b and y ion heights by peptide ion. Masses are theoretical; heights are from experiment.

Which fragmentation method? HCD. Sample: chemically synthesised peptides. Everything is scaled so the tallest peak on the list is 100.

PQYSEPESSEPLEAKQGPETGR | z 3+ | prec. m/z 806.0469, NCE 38
175.119 (7) y1
226.119 (100) b2
232.140 (7) y2
333.188 (16) y3
389.182 (22) b3
436.733 (6) y8²⁺
476.214 (7) b4
559.283 (15) y5
605.257 (17) b5
616.305 (56) y6
641.841 (19) y12²⁺
744.363 (39) y7
793.394 (7) y15²⁺
872.458 (27) y8
906.442 (20) y17²⁺
943.496 (35) y9
1072.538 (28) y10
1185.622 (7) y11
1282.675 (60) y12
1411.718 (6) y13
1498.750 (7) y14
1585.782 (7) y15

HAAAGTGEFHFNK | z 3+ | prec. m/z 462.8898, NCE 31
131.081 (6) y2²⁺
147.113 (79) y1
209.103 (100) b2
261.156 (31) y2
273.145 (19) y4²⁺
280.140 (22) b3
346.679 (38) y5²⁺
351.178 (19) b4
411.201 (17) y6²⁺
439.711 (10) y7²⁺
490.223 (32) b10²⁺
509.247 (27) b6
518.746 (25) y9²⁺
545.283 (40) y4
554.265 (26) y10²⁺
566.268 (40) b7
589.783 (19) y11²⁺
692.352 (32) y5
695.311 (36) b8
821.394 (14) y6
842.379 (18) b9
878.416 (35) y7
979.438 (10) b10
979.463 (10) y8

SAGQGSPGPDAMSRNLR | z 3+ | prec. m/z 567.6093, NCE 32
159.076 (22) b2
175.119 (6) y1
216.098 (5) b3
344.156 (2) b4
424.232 (16) y7²⁺
530.272 (6) y9²⁺
558.783 (14) y10²⁺
607.309 (100) y11²⁺
650.825 (17) y12²⁺
679.336 (89) y13²⁺
743.365 (6) y14²⁺
763.854 (5) b16²⁺
771.876 (36) y15²⁺
807.394 (1) y16²⁺
847.457 (1) y7

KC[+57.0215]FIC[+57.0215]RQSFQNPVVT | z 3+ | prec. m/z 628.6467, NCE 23
120.066 (16) y1
219.134 (20) y2
415.255 (3) y4
614.292 (3) b9²⁺
678.321 (10) b10²⁺
735.342 (100) b11²⁺
783.869 (5) b12²⁺
833.403 (73) b13²⁺
882.937 (24) b14²⁺

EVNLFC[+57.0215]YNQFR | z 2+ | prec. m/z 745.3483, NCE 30
175.119 (8) y1
229.118 (11) b2
322.187 (8) y2
343.161 (33) b3
450.246 (7) y3
456.245 (6) b4
517.729 (3) y7²⁺
564.289 (16) y4
603.314 (1) b5
727.352 (26) y5
887.383 (79) y6
1034.451 (100) y7
1147.535 (20) y8
1261.578 (25) y9

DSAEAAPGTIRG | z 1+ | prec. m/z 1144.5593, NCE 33
232.140 (3) y2
274.103 (3) b3
345.224 (5) y3
403.146 (4) b4
474.183 (10) b5
545.220 (8) b6
600.346 (19) y6
671.383 (6) y7
742.421 (46) y8
800.342 (4) b9
1029.532 (100) y11
1069.527 (9) b11

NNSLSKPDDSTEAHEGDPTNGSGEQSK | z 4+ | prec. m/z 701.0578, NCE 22
147.113 (1) y1
229.093 (30) b2
234.145 (4) y2
274.637 (1) y5²⁺
316.125 (7) b3
318.153 (5) y6²⁺
346.664 (5) y7²⁺
362.203 (2) y3
403.686 (24) y8²⁺
429.209 (3) b4
454.209 (1) y9²⁺
486.225 (1) b9²⁺
491.246 (2) y4
502.736 (9) y10²⁺
516.241 (1) b5
529.741 (1) b10²⁺
542.573 (1) b15³⁺
548.267 (26) y5
580.265 (1) b11²⁺
599.922 (6) b17³⁺
632.273 (6) b18³⁺
635.299 (18) y6
644.336 (1) b6
644.786 (1) b12²⁺
649.272 (1) y19³⁺
665.956 (17) b19³⁺
680.305 (1) b13²⁺
692.321 (100) y7
703.970 (4) b20³⁺
719.965 (2) y21³⁺
722.977 (14) b21³⁺
748.834 (2) b14²⁺
751.988 (2) b22³⁺
757.329 (2) y15²⁺
762.663 (1) y22³⁺
791.674 (6) y23³⁺
806.364 (35) y8
813.356 (2) b15²⁺
821.851 (1) y16²⁺
829.369 (8) y24³⁺
841.866 (1) b16²⁺
858.379 (25) y25³⁺
872.374 (2) y17²⁺
885.706 (1) b26³⁺
896.394 (2) y26³⁺
899.380 (33) b17²⁺
907.412 (2) y9
915.890 (1) y18²⁺
947.906 (5) b18²⁺
971.443 (1) b9
973.404 (1) y19²⁺
998.430 (18) b19²⁺
1004.464 (2) y10
1055.451 (3) b20²⁺
1079.444 (1) y21²⁺
1083.962 (1) b21²⁺

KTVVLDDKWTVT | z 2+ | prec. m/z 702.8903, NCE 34
120.066 (43) y1
219.134 (74) y2
230.150 (100) b2
320.182 (9) y3
329.218 (88) b3
428.287 (97) b4
450.263 (2) b8²⁺
489.251 (2) y8²⁺
506.261 (8) y4
541.371 (70) b5
543.303 (24) b9²⁺
593.827 (39) b10²⁺
634.356 (34) y5
643.361 (23) b11²⁺
656.398 (43) b6
749.383 (13) y6
771.425 (55) b7
864.410 (18) y7
899.520 (51) b8
977.494 (24) y8
1076.562 (17) y9
1085.599 (22) b9
1175.631 (12) y10
1186.647 (20) b10
1276.678 (9) y11
1285.715 (4) b11

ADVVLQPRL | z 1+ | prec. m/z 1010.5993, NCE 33
286.140 (27) b3
385.208 (27) b4
385.256 (13) y3
498.292 (16) b5
513.314 (4) y4
725.467 (2) y6
824.535 (100) y7
879.505 (5) b8

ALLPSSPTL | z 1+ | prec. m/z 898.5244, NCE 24
185.128 (1) b2
233.150 (1) y2
298.213 (3) b3
330.202 (11) y3
395.265 (2) b4
417.234 (5) y4
482.297 (1) b5
504.266 (1) y5
569.329 (23) b6
601.319 (100) y6
666.382 (1) b7
714.403 (18) y7
767.430 (4) b8
827.487 (1) y8

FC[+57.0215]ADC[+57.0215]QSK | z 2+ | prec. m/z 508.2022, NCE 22
147.113 (3) y1
234.145 (3) y2
308.106 (42) b2
379.143 (5) b3
434.668 (23) y7²⁺
494.170 (3) b4
522.234 (7) y4
637.261 (17) y5
708.298 (100) y6
782.260 (1) b6
868.329 (20) y7

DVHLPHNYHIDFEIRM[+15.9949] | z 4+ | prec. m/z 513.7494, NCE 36
166.053 (9) y1
215.103 (20) b2
218.123 (3) y3²⁺
322.154 (26) y2
350.182 (19) b6²⁺
352.162 (100) b3
356.178 (10) y5²⁺
371.846 (21) b9³⁺
407.204 (28) b7²⁺
409.540 (15) b10³⁺
435.238 (79) y3
447.883 (98) b11³⁺
465.246 (43) b4
470.234 (3) y7²⁺
488.735 (17) b8²⁺
496.905 (3) b12³⁺
497.566 (11) y11³⁺
529.917 (12) y12³⁺
538.763 (16) y8²⁺
539.920 (3) b13³⁺
557.265 (54) b9²⁺
562.298 (6) b5
564.281 (74) y4
567.612 (5) y13³⁺
613.298 (22) y14³⁺
613.807 (5) b10²⁺
646.321 (2) y15³⁺
671.320 (25) b11²⁺
677.316 (14) y10²⁺
699.357 (4) b6
711.349 (52) y5
744.855 (4) b12²⁺
745.846 (12) y11²⁺
794.372 (36) y12²⁺
809.376 (8) b13²⁺
813.400 (6) b7
826.376 (48) y6
850.914 (3) y13²⁺
939.460 (10) y7
976.464 (17) b8
1076.519 (4) y8
1239.583 (2) y9

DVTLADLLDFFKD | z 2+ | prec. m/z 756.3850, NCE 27
215.103 (33) b2
262.140 (51) y2
316.150 (51) b3
671.304 (33) y5
728.383 (32) b7
897.472 (31) y7
1012.499 (46) y8
1083.536 (100) y9
1196.620 (34) y10
1297.667 (29) y11